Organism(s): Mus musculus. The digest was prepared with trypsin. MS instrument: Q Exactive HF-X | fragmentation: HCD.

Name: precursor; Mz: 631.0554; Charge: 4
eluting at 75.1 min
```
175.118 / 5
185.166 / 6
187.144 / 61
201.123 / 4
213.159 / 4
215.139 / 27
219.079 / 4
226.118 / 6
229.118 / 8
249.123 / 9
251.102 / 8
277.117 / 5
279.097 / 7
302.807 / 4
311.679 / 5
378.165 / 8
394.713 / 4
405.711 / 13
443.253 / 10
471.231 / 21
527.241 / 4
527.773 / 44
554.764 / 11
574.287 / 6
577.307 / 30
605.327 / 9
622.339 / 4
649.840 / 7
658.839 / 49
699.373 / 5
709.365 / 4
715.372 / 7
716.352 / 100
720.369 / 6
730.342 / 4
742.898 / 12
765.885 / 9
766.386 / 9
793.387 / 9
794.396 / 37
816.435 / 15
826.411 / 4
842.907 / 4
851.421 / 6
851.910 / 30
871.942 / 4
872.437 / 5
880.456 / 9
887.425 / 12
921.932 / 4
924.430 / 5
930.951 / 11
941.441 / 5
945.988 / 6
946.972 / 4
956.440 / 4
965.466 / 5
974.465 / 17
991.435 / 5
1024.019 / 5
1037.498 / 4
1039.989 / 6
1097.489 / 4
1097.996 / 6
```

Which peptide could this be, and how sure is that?
* TIIDMSSAN(deam)GVDYVIMGMPHRGR [98%]

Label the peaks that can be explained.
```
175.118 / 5 y1
185.166 / 6 int. VI-CO
187.144 / 61 a2
201.123 / 4 int. ID-CO
213.159 / 4 int. VI
215.139 / 27 b2
219.079 / 4 int. MS
226.118 / 6 unknown
229.118 / 8 int. ID
249.123 / 9 unknown
251.102 / 8 int. DY-CO
277.117 / 5 unknown
279.097 / 7 int. DY
302.807 / 4 unknown
311.679 / 5 y5^2
378.165 / 8 int. VDY
394.713 / 4 unknown
405.711 / 13 y7^2
443.253 / 10 b4
471.231 / 21 y8^2
527.241 / 4 unknown
527.773 / 44 y9^2
554.764 / 11 unknown
574.287 / 6 b5
577.307 / 30 y10^2
605.327 / 9 y5-NH3
622.339 / 4 unknown
649.840 / 7 unknown
658.839 / 49 y11^2
699.373 / 5 unknown
709.365 / 4 unknown
715.372 / 7 unknown
716.352 / 100 y12^2
720.369 / 6 unknown
730.342 / 4 b7-H2O
742.898 / 12 unknown
765.885 / 9 y13^2
766.386 / 9 y13^2 13C
793.387 / 9 y7-NH3
794.396 / 37 y14^2
816.435 / 15 unknown
826.411 / 4 unknown
842.907 / 4 y15-H2O^2
851.421 / 6 unknown
851.910 / 30 y15^2
871.942 / 4 unknown
872.437 / 5 unknown
880.456 / 9 unknown
887.425 / 12 y16^2
921.932 / 4 y17-H2O^2
924.430 / 5 y8-NH3
930.951 / 11 y17^2
941.441 / 5 unknown
945.988 / 6 unknown
946.972 / 4 unknown
956.440 / 4 unknown
965.466 / 5 y18-H2O^2
974.465 / 17 y18^2
991.435 / 5 b10
1024.019 / 5 unknown
1037.498 / 4 y9-NH3
1039.989 / 6 y19^2
1097.489 / 4 y20^2
1097.996 / 6 y20^2 13C
```